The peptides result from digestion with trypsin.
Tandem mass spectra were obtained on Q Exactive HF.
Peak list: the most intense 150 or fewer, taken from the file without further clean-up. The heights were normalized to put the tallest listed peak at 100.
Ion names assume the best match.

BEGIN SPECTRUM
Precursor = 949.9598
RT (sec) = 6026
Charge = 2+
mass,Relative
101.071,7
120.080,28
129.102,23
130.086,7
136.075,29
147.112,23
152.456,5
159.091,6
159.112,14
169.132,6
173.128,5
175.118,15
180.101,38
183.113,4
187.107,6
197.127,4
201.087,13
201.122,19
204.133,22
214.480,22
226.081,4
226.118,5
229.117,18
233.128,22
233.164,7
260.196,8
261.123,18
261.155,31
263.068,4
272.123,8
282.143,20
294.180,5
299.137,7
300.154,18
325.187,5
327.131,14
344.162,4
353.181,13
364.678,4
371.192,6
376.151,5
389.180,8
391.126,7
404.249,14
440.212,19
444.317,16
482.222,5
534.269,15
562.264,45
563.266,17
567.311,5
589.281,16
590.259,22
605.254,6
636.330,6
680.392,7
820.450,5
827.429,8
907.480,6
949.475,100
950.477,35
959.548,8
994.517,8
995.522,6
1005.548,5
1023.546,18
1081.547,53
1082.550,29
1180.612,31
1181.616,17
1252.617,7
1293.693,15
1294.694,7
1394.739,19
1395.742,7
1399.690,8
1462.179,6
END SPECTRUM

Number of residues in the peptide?
17 residues in total.

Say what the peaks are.
ion	m/z
y1 +K	147.112
y2 +G	204.133
y4 +SI	404.249
y5 +Y	567.311
y6 +L	680.392
y7 +M[Oxidation]	827.429
y9 +PV	1023.546
y11 +DN	1252.617
y12 +F	1399.690
b2 +EV	229.117
b3 +A	300.154
b4 +A	371.192
y1-18	129.102
y1-17	130.086
y2-17	187.107
y9-64	959.548
y9-18	1005.548
b3-18	282.143
b4-18	353.181
b5-18	482.222
a2	201.122
int(AAE)	272.123
int(DNP)	327.131
int(PVM[Oxidation])	344.162
imm. F	120.080
imm. Y	136.075

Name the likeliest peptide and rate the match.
{"EVAAEFDNPVM[Oxidation]LYSIGK": "99%"}

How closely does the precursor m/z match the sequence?
m/z calculated: 949.9639. Resulting error: -4.3 ppm.

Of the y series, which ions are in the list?
y1, y2, y4, y5, y6, y7, y9, y11 and y12.

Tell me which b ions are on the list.
b2, b3 and b4.